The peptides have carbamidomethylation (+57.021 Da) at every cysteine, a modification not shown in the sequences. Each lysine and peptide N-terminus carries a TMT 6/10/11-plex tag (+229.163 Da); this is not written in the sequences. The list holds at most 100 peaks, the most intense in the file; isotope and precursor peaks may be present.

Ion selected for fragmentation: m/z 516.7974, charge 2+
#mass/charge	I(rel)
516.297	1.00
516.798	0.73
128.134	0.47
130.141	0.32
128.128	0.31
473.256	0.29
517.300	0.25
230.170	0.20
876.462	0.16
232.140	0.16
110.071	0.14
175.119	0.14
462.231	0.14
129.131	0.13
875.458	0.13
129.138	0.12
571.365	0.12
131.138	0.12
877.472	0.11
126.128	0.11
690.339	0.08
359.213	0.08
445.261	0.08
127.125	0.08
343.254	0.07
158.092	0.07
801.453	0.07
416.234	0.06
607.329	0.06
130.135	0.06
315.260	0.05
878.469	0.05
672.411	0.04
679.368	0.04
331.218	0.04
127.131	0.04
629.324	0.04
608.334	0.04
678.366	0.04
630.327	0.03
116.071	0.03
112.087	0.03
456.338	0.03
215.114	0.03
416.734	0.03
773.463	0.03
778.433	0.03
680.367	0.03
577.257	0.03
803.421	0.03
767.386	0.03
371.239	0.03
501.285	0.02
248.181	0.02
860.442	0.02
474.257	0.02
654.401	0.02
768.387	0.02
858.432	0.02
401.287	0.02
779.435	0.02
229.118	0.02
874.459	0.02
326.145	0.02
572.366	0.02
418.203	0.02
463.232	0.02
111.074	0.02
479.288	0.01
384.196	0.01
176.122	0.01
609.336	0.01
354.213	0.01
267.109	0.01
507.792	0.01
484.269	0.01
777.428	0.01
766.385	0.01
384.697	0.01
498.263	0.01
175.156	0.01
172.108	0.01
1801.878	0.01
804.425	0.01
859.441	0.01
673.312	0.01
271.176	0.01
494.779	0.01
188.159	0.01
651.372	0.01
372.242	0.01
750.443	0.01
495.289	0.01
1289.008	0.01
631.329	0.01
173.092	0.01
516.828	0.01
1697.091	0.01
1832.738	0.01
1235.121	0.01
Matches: {"IIDTEGR": 0.99}
Mods: only the fixed ones
Elemental formula: C41[13C]4H78N11[15N]O15
Error: -1.1 ppm
Protein's organism: Synechococcus elongatus
Measured neutral mass: 1031.580 Da
Annotated peaks: imm. R-NH3 = 112.087; tag reporter = 126.128; tag reporter = 127.125; tag reporter = 127.131; tag reporter = 128.128; tag reporter = 128.134; tag reporter = 129.131; tag reporter = 129.138; tag reporter = 130.135; tag reporter = 130.141; tag reporter = 131.138; y1-NH3 = 158.092; y1 = 175.119; y1 13C = 176.122; y2-NH3 = 215.114; intact tag = 230.170; y2 = 232.140; a1 = 315.260; b1 = 343.254; b2 = 456.338; y4 = 462.231; y4 13C = 463.232; prec-H2O^2 = 507.792; prec^2 = 516.798; prec^2 13C = 517.300; b3 = 571.365; b3 13C = 572.366; y5 = 577.257; b4-H2O = 654.401; b4 = 672.411; y6-NH3 = 673.312; y6 = 690.339; a5 = 773.463; b5 = 801.453

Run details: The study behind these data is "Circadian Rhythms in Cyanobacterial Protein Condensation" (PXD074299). The analysed material came from Synechococcus elongatus PCC 7942 = FACHB-805. Conditions of this sample: strain: PCC 7942; time: dawn; extract: insoluble pellet fraction. Proteins were cut into peptides with trypsin. Measured on Orbitrap Fusion Lumos (HCD).